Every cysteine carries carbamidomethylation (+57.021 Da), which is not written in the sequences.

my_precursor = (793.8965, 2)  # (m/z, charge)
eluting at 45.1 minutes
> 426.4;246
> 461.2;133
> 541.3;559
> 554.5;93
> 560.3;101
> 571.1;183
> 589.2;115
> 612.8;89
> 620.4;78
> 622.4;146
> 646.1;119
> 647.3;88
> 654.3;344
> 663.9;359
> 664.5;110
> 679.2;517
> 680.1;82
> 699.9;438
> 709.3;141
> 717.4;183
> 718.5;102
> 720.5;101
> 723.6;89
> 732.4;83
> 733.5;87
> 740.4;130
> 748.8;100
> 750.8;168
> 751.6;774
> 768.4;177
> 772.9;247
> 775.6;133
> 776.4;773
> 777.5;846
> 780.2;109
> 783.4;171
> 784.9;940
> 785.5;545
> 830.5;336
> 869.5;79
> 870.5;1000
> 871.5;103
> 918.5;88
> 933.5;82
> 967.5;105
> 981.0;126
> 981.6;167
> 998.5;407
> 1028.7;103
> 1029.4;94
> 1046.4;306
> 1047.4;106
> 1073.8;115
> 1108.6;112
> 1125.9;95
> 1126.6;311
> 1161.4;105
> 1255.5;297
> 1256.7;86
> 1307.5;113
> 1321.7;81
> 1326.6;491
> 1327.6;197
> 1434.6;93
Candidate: FLAEQQSEIDCLK[+6.0201] 0.99
PTMs: a heavy SILAC label on K13; Chemical formula: C62[13C]6H109N17O24S; Theoretical neutral mass: 1585.7753 Da; Mass error: +2.0 ppm; Matched intensity: 48%; From protein: Nucleoprotein TPR (Tpr, F6ZDS4); Location: 102-114; Species: Mus musculus; Neutral mass: 1585.778 Da
Assignments:
ion	m/z
y7+	870.5
precursor-H2O++	784.9
y4+	541.3
y11+	1326.6
y8+	998.5
y11++	663.9
y5+	654.3
y9+	1126.6
b9+	1046.4
y10+	1255.5
y3+	426.4
y11+ isotope	1327.6
b6+	717.4
y6+	783.4
b4+	461.2
b5+	589.2
y9-H2O+	1108.6
b9+ isotope	1047.4
b10+	1161.4
y7+ isotope	871.5
b6+ isotope	718.5
y12++	720.5
b9-NH3+	1029.4
b12+	1434.6
y10+ isotope	1256.7
b8+	933.5
b11+	1321.7

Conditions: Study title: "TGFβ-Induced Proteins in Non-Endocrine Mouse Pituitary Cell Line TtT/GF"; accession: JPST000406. Organism(s): Mus musculus. Sample conditions: strain: TtT/GF; material: cultured cells; silac mix: vehicle (light) and SB431542 TGFβ receptor I inhibitor (heavy); fraction: fraction 2. The proteins were cleaved with trypsin. Instrument of acquisition: LTQ Orbitrap. The fragment scans are low resolution (about ±0.5 m/z).